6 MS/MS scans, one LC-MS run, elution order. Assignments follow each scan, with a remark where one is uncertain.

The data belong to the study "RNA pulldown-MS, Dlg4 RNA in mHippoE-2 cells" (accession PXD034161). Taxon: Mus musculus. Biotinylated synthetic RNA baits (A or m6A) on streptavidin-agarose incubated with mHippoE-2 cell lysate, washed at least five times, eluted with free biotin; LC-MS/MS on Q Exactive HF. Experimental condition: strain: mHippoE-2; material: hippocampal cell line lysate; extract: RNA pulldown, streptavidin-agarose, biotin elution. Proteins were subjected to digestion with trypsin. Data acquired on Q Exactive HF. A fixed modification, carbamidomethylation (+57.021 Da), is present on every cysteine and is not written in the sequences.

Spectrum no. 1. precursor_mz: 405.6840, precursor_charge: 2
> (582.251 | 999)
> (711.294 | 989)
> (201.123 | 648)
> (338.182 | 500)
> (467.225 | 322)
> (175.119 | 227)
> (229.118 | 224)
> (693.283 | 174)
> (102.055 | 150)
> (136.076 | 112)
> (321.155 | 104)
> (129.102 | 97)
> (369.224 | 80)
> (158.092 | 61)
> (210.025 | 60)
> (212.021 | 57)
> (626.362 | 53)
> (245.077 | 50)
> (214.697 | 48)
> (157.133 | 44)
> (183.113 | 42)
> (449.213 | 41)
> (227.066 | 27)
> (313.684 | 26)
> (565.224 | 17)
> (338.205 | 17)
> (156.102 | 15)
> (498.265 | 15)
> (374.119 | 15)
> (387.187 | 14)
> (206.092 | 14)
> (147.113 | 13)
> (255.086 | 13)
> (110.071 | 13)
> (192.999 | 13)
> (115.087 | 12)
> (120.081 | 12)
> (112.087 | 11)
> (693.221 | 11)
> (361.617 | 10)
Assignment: unknown
Measured neutral mass: 809.353 Da

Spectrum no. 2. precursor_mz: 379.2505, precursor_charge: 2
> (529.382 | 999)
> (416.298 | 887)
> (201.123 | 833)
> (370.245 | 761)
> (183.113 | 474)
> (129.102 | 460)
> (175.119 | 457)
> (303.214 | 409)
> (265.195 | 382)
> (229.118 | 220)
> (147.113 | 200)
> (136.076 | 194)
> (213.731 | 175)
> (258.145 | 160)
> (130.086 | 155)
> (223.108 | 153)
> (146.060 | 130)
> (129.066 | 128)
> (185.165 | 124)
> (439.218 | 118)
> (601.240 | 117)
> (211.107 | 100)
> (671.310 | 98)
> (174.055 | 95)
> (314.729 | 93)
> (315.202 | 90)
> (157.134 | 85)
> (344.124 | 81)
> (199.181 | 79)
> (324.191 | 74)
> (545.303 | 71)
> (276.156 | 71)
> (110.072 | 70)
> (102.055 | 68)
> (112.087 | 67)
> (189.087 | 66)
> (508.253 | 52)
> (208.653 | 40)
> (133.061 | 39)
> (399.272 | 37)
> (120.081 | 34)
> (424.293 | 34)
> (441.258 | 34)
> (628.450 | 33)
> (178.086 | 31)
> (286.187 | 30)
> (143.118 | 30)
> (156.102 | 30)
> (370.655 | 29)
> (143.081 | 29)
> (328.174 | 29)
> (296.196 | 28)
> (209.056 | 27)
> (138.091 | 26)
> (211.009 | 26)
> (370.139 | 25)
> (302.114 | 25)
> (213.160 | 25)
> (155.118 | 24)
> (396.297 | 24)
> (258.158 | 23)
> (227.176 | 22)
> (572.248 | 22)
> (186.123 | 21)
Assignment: not identified
Measured neutral mass: 756.486 Da

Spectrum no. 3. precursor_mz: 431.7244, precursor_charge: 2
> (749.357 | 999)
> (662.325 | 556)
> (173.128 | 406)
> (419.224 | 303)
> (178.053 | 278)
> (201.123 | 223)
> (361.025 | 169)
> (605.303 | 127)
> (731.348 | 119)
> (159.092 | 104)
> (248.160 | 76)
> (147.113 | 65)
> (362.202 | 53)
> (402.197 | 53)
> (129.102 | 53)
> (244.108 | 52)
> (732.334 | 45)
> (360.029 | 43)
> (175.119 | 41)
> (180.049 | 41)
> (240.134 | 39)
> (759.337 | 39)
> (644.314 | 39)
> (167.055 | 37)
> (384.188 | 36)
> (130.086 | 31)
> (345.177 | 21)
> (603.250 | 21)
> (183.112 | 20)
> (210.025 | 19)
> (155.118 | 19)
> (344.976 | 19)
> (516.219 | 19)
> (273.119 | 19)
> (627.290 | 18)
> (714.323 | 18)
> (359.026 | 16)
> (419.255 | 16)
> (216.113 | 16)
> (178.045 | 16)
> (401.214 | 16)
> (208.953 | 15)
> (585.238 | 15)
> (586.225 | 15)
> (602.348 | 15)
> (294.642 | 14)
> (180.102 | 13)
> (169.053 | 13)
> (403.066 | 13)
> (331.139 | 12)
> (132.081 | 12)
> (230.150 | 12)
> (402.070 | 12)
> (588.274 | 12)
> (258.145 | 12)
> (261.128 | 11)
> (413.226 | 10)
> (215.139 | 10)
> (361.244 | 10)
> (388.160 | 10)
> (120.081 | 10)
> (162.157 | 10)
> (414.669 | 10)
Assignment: unknown
Measured neutral mass: 861.434 Da

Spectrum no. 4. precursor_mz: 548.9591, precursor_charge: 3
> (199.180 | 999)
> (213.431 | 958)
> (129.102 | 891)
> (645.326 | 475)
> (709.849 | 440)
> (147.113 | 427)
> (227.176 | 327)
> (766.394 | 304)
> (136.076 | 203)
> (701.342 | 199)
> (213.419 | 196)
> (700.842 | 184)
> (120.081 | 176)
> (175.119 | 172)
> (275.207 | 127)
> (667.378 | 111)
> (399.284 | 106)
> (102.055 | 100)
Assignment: LLEGEDAHLTQYKK
Estimated confidence: 90%
Alternatives: none
Calculated mass: 1643.8519 Da; Mass error: +2.2 ppm; Protein's organism: Homo sapiens; Measured neutral mass: 1643.855 Da; Stretches of unproven order: G4-L9, T10-Y12
Assigned peaks: 102.055 = Imm-E | 129.102 = y1-H2O+ | 136.076 = Imm-Y | 147.113 = y1+ | 199.180 = a2+ | 227.176 = b2+ | 275.207 = y2+ | 645.326 = y11++ | 667.378 = y5+ | 700.842 = y12-H2O++ | 701.342 = y12-NH3++ | 709.849 = y12++ | 766.394 = y13++

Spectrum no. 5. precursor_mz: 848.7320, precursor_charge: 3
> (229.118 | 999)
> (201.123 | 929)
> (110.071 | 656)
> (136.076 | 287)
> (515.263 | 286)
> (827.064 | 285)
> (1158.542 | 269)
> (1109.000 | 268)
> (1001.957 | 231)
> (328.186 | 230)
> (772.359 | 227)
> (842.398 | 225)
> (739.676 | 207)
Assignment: no peptide assigned
Measured neutral mass: 2543.174 Da

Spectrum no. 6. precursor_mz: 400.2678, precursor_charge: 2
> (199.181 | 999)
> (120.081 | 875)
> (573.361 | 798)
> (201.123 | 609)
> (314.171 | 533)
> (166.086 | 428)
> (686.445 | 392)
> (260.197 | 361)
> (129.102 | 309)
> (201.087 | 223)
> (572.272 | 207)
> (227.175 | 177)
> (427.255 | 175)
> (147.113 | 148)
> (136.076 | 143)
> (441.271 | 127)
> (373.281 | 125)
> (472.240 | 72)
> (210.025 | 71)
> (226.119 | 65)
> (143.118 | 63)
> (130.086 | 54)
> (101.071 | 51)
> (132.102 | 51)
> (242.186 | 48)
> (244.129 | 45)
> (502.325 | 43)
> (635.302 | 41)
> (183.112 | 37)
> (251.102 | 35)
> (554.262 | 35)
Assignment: LLAEILK
Estimated confidence: 95%
Alternatives: none
Calculated mass: 798.5215 Da; Mass error: -0.6 ppm; Measured neutral mass: 798.521 Da; Stretches of unproven order: none
Assigned peaks: 129.102 = y1-H2O+ | 130.086 = y1-NH3+ | 147.113 = y1+ | 199.181 = a2+ | 201.087 = internal-AE | 227.175 = b2+ | 242.186 = y2-H2O+ | 260.197 = y2+ | 314.171 = internal-LAE | 373.281 = y3+ | 427.255 = b4+ | 502.325 = y4+ | 573.361 = y5+ | 686.445 = y6+